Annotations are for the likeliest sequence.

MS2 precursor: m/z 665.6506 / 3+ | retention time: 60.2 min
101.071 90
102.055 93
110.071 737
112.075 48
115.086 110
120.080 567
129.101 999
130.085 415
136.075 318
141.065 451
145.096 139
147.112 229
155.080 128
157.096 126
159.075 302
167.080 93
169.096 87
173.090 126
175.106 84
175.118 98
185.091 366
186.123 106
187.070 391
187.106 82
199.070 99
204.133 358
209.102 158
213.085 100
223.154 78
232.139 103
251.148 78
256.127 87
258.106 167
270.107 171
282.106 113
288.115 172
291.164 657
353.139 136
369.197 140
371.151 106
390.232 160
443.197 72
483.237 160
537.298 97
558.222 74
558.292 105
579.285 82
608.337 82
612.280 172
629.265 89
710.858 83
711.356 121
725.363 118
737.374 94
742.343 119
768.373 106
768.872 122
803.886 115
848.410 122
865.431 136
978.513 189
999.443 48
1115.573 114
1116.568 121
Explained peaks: 101.07 (imm Q) | 102.06 (imm E) | 110.07 (imm H) | 120.08 (imm F) | 129.10 (y1-H2O) | 130.09 (y1-NH3) | 136.08 (imm Y) | 145.10 (int. TA-CO) | 147.11 (y1) | 155.08 (int. TA-H2O) | 159.08 (a2) | 173.09 (int. TA) | 186.12 (y2-H2O) | 187.07 (b2) | 187.11 (y2-NH3) | 204.13 (y2) | 209.10 (int. AH) | 223.15 (int. HI-CO) | 251.15 (int. HI) | 258.11 (int. QE) | 270.11 (b3-H2O) | 288.12 (b3) | 291.16 (y3) | 369.20 (y7^2) | 371.15 (b4-H2O) | 390.23 (y4) | 443.20 (int. AYAH) | 537.30 (y5) | 558.29 (y10^2) | 608.34 (y6) | 710.86 (y13^2) | 711.36 (y13^2 M+1) | 737.37 (y7) | 768.37 (y14^2) | 768.87 (y14^2 M+1) | 803.89 (y15^2) | 848.41 (y8-NH3) | 865.43 (y8) | 978.51 (y9) | 1115.57 (y10) | 1116.57 (y10 M+1)
Peptide candidates: {"ADTTADAYAHIQEAFVSGK": "99%"}
Mods: none | Error: -4.1 ppm | Taxon: Streptomyces coelicolor | Observed mass: 1993.930 Da | Order not shown by the fragments: A1-D2, A7-A9

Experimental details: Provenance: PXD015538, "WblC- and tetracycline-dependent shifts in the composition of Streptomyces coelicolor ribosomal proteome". The biological source of the sample is Streptomyces coelicolor A3(2). Recorded for this sample: strain: A3(2); material: 70S ribosome fraction; genotype: wild type; treatment: untreated. The protein sample was treated with trypsin for digestion. Fragment spectra were generated by HCD and measured on Q Exactive.